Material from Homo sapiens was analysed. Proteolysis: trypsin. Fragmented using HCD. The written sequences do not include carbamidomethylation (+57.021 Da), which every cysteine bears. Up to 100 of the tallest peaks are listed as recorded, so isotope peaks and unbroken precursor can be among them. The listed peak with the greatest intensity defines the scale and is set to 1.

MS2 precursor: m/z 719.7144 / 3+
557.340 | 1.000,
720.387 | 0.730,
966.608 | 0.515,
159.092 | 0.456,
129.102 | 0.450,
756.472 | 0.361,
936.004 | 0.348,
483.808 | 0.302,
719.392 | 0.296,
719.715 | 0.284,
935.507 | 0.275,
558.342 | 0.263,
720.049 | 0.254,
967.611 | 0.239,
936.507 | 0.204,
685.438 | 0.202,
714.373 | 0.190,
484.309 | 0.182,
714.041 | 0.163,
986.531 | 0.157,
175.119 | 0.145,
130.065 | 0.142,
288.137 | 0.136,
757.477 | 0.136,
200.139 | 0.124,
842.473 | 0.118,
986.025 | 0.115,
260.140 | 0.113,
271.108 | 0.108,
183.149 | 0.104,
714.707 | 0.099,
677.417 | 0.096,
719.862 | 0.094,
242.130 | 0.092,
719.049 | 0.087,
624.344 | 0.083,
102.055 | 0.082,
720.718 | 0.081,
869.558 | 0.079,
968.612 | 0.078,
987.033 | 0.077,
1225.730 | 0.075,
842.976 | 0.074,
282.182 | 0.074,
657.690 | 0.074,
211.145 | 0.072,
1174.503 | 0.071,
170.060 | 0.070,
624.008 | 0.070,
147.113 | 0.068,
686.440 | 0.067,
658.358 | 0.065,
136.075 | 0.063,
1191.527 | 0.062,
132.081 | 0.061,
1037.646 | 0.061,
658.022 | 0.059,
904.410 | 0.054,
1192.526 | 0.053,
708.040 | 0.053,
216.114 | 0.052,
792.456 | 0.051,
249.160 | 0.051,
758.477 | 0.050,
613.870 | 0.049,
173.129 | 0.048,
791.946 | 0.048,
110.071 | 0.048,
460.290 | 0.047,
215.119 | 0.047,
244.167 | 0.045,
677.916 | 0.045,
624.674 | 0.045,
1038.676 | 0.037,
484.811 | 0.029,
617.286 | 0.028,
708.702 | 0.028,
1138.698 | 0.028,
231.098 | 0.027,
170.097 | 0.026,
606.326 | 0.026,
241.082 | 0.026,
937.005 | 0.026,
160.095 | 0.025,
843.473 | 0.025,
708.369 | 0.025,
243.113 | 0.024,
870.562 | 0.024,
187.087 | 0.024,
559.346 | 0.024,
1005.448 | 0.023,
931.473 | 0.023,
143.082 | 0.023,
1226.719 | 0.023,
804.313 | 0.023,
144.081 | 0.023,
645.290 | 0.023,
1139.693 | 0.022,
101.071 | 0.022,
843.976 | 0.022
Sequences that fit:
* WTGETNDKSTAPIAKPLATR - 99%
Mods: none
Molecular formula: C94H153N27O31
Mass error: -0.6 ppm
Cleavages seen: 15 of 19
From protein: Polycomb protein SUZ12 (SUZ12, Q15022)
Taxon: Homo sapiens
Stretches of unproven order: G3-E4, N6-D7, L17-T19
Peak assignments: 102.055 E immonium, 159.092 W immonium, 160.095 W immonium isotope, 175.119 y1, 183.149 int PI-CO, 200.139 int AK, 211.145 int PI, 231.098 int ET, 260.140 a2, 282.182 int API, 288.137 b2, 460.290 y4, 483.808 y9²⁺, 484.309 y9²⁺ isotope, 484.811 y9²⁺ 2nd isotope, 557.340 y5, 558.342 y5 isotope, 559.346 y5 2nd isotope, 624.008 y18³⁺, 624.344 y18³⁺ isotope, 624.674 y18³⁺ 2nd isotope, 657.690 y19³⁺, 658.022 y19³⁺ isotope, 658.358 y19³⁺ 2nd isotope, 677.417 y13²⁺, 677.916 y13²⁺ isotope, 685.438 y6, 686.440 y6 isotope, 714.041 p-NH3³⁺, 714.373 p-NH3³⁺ isotope, 714.707 p-NH3³⁺ 2nd isotope, 719.715 p³⁺, 720.049 p³⁺ isotope, 756.472 y7, 757.477 y7 isotope, 758.477 y7 2nd isotope, 791.946 y15²⁺, 804.313 b7, 842.473 y16²⁺, 842.976 y16²⁺ isotope, 843.473 y16²⁺ 2nd isotope, 843.976 y16²⁺ 3rd isotope, 869.558 y8, 870.562 y8 isotope, 935.507 y18²⁺, 936.004 y18²⁺ isotope, 936.507 y18²⁺ 2nd isotope, 937.005 y18²⁺ 3rd isotope, 966.608 y9, 967.611 y9 isotope, 968.612 y9 2nd isotope, 986.025 y19²⁺, 986.531 y19²⁺ isotope, 987.033 y19²⁺ 2nd isotope, 1037.646 y10, 1138.698 y11, 1139.693 y11 isotope, 1174.503 b11-NH3, 1191.527 b11, 1192.526 b11 isotope, 1225.730 y12